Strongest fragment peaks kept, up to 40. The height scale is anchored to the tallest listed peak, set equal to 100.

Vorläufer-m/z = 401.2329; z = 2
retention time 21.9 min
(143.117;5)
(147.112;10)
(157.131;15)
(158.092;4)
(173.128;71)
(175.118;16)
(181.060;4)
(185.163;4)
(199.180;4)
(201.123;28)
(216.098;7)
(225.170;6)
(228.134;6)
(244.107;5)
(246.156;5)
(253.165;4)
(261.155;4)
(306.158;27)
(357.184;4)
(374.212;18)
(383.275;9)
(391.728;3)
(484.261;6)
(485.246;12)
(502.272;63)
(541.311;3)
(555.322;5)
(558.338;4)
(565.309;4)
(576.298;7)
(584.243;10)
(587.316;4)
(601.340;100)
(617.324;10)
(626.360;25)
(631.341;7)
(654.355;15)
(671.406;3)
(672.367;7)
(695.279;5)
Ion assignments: 175.118: y1 +R, 246.156: y2 +A, 374.212: y3 +Q, 502.272: y4 +Q, 601.340: y5 +V, 201.123: b2 +SL, 158.092: y1-NH3, 357.184: y3-NH3, 484.261: y4-H2O, 485.246: y4-NH3, 173.128: a2, 228.134: int. VQ
Possible identities:
1. SLVQQAR, probability 99%
Modifications: none
Formula: C33H60N12O11
Precursor error: +1.0 ppm
Share of listed intensity explained: 60%
Bonds covered: 5 of 6
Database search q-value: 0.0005
Order taken from the database: S1-L2

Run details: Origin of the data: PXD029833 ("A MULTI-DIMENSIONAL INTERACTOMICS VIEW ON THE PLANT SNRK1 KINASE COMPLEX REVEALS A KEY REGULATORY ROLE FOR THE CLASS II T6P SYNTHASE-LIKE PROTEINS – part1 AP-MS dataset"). The sample was obtained from Arabidopsis thaliana. The study maps the protein interaction landscape of the plant SnRK1 kinase complex in Arabidopsis. This part holds affinity purification–mass spectrometry runs of GSrhino-tagged SnRK1 subunits and interactors, expressed in cell cultures or seedlings, with some experiments using DSP cross-linking or digitonin. Protein cleavage by trypsin.